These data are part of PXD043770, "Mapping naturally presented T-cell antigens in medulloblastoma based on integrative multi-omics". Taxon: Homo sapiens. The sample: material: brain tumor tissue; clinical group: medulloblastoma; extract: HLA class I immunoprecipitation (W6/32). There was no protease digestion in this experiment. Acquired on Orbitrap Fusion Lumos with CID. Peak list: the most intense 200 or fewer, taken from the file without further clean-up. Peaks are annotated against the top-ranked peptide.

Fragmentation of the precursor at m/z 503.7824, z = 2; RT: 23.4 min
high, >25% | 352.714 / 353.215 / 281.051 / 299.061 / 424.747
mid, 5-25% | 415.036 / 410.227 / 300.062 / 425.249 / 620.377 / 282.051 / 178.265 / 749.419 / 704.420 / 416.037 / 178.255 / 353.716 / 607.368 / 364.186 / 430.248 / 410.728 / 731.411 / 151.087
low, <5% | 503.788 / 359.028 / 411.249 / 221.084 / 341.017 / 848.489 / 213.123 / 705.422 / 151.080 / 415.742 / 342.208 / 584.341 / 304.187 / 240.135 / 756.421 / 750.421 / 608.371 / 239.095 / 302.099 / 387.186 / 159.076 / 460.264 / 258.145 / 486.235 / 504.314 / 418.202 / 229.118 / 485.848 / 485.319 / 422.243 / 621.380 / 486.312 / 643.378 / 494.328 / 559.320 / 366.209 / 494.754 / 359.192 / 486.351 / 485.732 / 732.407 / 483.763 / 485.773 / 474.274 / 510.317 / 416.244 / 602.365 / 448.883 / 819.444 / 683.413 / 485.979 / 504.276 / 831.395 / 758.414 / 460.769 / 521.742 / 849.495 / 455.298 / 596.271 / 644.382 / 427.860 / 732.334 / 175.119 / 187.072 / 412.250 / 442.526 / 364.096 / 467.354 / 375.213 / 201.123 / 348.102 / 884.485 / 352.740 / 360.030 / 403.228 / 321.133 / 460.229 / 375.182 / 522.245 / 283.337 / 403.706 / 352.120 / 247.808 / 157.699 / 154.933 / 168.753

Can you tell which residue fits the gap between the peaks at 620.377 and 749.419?
The spacing comes out at 129.042. That corresponds to glutamate (E), residue mass 129.043.

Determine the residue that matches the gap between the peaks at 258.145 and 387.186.
Spacing 129.041 -> glutamate (E), residue mass 129.043.

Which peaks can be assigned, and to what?
159.076 → b(2)
240.135 → b(3)-18
258.145 → b(3)
359.192 → a(4)
364.186 → y(3)
366.209 → y(6)-18^2
375.213 → y(6)^2
387.186 → b(4)
415.742 → y(7)-18^2
416.244 → y(7)-18^2 isotope
424.747 → y(7)^2
425.249 → y(7)^2 isotope
455.298 → internal-KKPT
460.264 → y(8)^2
460.769 → y(8)^2 isotope
474.274 → y(4)-18
602.365 → y(5)-18
620.377 → y(5)
621.380 → y(5) isotope
643.378 → b(6)
644.382 → b(6) isotope
731.411 → y(6)-18
749.419 → y(6)
750.421 → y(6) isotope
848.489 → y(7)
849.495 → y(7) isotope

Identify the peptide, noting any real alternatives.
SAVEKKPTF
Probability: 0.99
Looks chimeric with: GEDPPVHVR/2 at m/z 503.26, with y(1) 175.119, b(2) 187.072, b(3) 302.099, y(3) 411.249, y(4) 510.317, y(5) 607.368, y(6) 704.420, b(7) 732.334, y(7) 819.444, b(8) 831.395